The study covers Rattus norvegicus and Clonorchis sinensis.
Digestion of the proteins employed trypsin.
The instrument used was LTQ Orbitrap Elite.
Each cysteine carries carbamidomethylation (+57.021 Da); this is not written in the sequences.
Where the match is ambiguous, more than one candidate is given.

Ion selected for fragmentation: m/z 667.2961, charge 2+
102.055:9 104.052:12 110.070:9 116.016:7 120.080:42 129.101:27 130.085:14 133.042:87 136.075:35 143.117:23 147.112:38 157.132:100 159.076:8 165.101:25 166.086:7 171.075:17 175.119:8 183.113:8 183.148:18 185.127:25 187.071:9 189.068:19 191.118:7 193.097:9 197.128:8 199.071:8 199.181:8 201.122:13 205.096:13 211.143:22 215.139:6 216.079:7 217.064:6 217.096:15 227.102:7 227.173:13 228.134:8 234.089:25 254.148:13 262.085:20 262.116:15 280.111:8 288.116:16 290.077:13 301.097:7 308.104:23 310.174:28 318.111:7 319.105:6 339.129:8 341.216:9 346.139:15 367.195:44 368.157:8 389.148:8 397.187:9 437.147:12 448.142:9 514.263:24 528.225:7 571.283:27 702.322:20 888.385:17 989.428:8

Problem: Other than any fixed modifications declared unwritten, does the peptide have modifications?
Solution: No, none to report.

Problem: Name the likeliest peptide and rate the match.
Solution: ALCTGEMGFGYK
Est. probability: 0.99

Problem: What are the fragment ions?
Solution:
| m/z | ion |
|---|---|
| 102.055 | E immonium |
| 104.052 | M immonium |
| 120.080 | F immonium |
| 129.101 | y1-18 |
| 130.085 | y1-17 |
| 133.042 | C(cam) immonium |
| 136.075 | Y immonium |
| 147.112 | y1 |
| 157.132 | a2 |
| 185.127 | b2 |
| 262.116 | int. GFG |
| 288.116 | int. TGE |
| 301.097 | int. CTG-18 |
| 310.174 | y2 |
| 318.111 | int. GEM |
| 319.105 | int. CTG |
| 367.195 | y3 |
| 368.157 | int. FGY |
| 514.263 | y4 |
| 571.283 | y5 |
| 702.322 | y6 |
| 888.385 | y8 |
| 989.428 | y9 |

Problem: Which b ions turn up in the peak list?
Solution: b2.

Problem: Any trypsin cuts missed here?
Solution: None present.

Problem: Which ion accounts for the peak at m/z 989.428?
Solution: The peak at m/z 989.428 comes from y9, that is, the last 9 residues (TGEMGFGYK), charge 1+.